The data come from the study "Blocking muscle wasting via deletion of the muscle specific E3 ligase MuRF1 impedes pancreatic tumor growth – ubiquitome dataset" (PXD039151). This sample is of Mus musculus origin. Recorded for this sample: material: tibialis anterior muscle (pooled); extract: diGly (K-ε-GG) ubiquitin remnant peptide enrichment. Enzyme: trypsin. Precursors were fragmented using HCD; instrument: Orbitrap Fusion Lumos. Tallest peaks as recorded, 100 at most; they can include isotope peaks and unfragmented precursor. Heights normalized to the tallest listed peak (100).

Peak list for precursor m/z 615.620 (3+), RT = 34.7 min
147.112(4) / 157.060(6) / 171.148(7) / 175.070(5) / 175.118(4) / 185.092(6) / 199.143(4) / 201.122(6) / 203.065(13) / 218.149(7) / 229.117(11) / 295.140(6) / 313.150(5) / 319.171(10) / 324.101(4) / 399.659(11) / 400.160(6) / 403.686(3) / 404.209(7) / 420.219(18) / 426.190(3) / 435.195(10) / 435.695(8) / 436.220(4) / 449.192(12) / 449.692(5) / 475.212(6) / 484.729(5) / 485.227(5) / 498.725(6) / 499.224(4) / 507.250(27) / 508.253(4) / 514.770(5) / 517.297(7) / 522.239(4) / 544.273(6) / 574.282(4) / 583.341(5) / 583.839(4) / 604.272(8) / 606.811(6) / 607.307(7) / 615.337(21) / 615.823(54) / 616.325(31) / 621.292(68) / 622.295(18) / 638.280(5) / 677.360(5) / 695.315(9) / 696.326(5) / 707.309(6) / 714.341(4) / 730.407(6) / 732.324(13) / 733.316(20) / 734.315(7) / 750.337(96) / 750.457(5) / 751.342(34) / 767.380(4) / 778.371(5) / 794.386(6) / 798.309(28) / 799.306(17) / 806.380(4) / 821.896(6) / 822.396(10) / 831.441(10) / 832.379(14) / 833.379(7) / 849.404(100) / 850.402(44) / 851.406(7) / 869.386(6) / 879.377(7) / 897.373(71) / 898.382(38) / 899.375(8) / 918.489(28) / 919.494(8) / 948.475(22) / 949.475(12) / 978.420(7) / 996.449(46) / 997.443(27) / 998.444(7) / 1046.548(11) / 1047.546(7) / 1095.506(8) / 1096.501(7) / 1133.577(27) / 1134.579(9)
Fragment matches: 175.118 y1, 319.171 y3, 420.219 y4, 507.250 y5, 621.292 y6, 750.337 y7, 849.404 y8, 948.475 y9, 778.371 y14^2, 821.896 y15^2, 203.065 b2, 475.212 b5, 638.280 b6, 798.309 b7, 399.659 b7^2, 897.373 b8, 449.192 b8^2, 996.449 b9, 498.725 b9^2, 1095.506 b10, 604.272 y6-NH3, 732.324 y7-H2O, 733.316 y7-NH3, 832.379 y8-NH3, 978.420 b9-H2O, 175.070 a2, 869.386 a8, 171.148 VV-CO internal, 199.143 VV internal, 201.122 VE-CO internal, 229.117 VE internal, 324.101 YC(+57.02) internal, 436.220 SGKY internal, 522.239 YC(+57.02)VV internal, 400.160 b7^2 13C, 449.692 b8^2 13C, 499.224 b9^2 13C, 508.253 y5 13C, 622.295 y6 13C, 734.315 y7-NH3 13C, 751.342 y7 13C, 799.306 b7 13C, 822.396 y15^2 13C, 833.379 y8-NH3 13C, 850.402 y8 13C, 851.406 y8 13C2, 898.382 b8 13C, 949.475 y9 13C, 1096.501 b10 13C
First choice: SDSGKYC(+57.02)VVVENSTGSR (high, 99%)
Modified residues: carbamidomethylation on C7
Chemical formula: C74H121N23O30S
Backbone bonds with an ion: 13 of 16
Protein match: Titin (Ttn, A2ASS6)
Location: 18673-18689
Organism: Mus musculus